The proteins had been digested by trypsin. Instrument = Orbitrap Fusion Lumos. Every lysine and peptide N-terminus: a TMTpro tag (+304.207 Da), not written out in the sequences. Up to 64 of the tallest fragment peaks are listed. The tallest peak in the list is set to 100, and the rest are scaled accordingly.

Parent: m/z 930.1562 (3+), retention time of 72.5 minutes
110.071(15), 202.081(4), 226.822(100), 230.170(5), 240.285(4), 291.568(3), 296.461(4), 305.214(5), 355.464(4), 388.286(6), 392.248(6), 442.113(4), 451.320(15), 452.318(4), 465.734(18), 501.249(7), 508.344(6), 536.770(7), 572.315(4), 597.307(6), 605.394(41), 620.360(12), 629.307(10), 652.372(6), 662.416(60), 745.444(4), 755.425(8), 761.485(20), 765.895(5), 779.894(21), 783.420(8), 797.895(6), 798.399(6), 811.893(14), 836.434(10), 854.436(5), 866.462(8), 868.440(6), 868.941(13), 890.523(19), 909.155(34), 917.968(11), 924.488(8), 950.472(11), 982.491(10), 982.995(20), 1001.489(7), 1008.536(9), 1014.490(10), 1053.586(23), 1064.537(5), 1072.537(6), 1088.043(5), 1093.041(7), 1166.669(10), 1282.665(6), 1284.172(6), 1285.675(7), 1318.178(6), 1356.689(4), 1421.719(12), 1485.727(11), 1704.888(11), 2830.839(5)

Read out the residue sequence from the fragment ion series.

Precursor m/z 930.1562 at 3+ works out to 2787.447 Da neutral mass.

Start at 19.018 (water plus a proton) and follow the y series from the C-terminus:
y1 451.320: +432.302 = K(+304.21)
y2 508.344: +57.024 = G
y3 605.394: +97.050 = P
y4 662.416: +57.022 = G
y5 761.485: +99.069 = V
y6 890.523: +129.038 = E
y7 1053.586: +163.063 = Y
y8 1166.669: +113.083 = L/I
Step from the final y ion to the whole peptide (MH+): 1621.79 = an unresolved gap

b series, read from the N-terminus, beginning at a proton (1.007):
b1 392.248: +391.241 = S with the terminal +304.21
b3 620.360: +228.112 = possibly D + L/I, or E + V, or M + P (order not shown)
b4 783.420: +163.060 = Y
b6 1001.489: +218.069 = possibly A + M(+15.99), or M + S (order not shown)
b7 1072.537: +71.048 = A
b 1356.689: +284.152 = possibly Q + R (order not shown)
b 1485.727: +129.038 = E

Given the precursor mass, the b ion at 1485.727 and the y ion at 1166.669 break bonds that are 137.07 apart: H

Together the steps give S[228.112 Da]Y[218.069 Da]A[284.152 Da]EHLYEVGPGK, with each open stretch written as its mass. L stands for leucine or isoleucine, which have the same mass.

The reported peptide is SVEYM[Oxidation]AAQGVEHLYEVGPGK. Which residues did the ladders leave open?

VE weighs 228.111, for the gap of 228.112.
M[Oxidation]A weighs 218.073, for the gap of 218.069.
QGV weighs 284.148, for the gap of 284.152.
Total: 2787.440 Da calculated, 2787.447 Da from the precursor.

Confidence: high
Assignments:
| m/z | ion |
|---|---|
| 451.320 | y1 |
| 508.344 | y2 |
| 605.394 | y3 |
| 662.416 | y4 |
| 761.485 | y5 |
| 890.523 | y6 |
| 1053.586 | y7 |
| 1166.669 | y8 |
| 652.372 | y9^2 |
| 392.248 | b1 |
| 620.360 | b3 |
| 783.420 | b4 |
| 1001.489 | b6 |
| 1072.537 | b7 |
| 1356.689 | b10 |
| 1485.727 | b11 |
| 811.893 | b12^2 |
| 868.440 | b13^2 |
| 1014.490 | b15^2 |
| 866.462 | b5-CH4SO |
| 1008.536 | b7-CH4SO |
| 1421.719 | b11-CH4SO |
| 755.425 | a4 |
| 924.488 | precursor-NH3^3 |
| 110.071 | imm H |
| 305.214 | cleaved tag |
| 868.941 | b13^2 M+1 |